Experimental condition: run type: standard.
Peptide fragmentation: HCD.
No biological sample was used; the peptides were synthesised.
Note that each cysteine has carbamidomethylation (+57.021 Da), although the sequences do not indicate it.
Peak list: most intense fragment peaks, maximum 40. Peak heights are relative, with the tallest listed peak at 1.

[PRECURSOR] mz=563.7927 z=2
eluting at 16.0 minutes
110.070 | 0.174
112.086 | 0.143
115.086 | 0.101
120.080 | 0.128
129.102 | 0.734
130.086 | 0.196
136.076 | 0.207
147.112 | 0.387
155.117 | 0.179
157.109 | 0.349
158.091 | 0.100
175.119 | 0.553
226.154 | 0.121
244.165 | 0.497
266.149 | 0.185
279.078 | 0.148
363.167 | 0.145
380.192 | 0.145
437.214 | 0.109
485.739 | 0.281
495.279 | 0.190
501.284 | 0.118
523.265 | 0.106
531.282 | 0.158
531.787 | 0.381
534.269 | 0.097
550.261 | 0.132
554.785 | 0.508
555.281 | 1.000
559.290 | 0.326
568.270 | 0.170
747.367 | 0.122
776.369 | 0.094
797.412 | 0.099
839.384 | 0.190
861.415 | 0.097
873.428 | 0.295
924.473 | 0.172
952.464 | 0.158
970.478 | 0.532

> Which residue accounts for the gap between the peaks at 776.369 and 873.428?
It works out to 97.059, which fits proline (P) (residue mass 97.053).

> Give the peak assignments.
112.09 [imm(R-NH3)], 157.11 [y1-H2O], 158.09 [y1-NH3], 175.12 [y1], 437.21 [y8^2], 485.74 [y9^2], 554.79 [parent-H2O^2], 555.28 [parent-NH3^2], 776.37 [y7], 839.38 [b8], 873.43 [y8], 924.47 [a9], 952.46 [b9], 970.48 [y9]

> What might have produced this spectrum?
RPPGSPCSIR
Probability: 99%

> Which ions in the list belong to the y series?
y1, y7, y8 and y9.

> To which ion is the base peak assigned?
The ion parent-NH3^2 accounts for m/z 555.281: the whole peptide after loss of ammonia.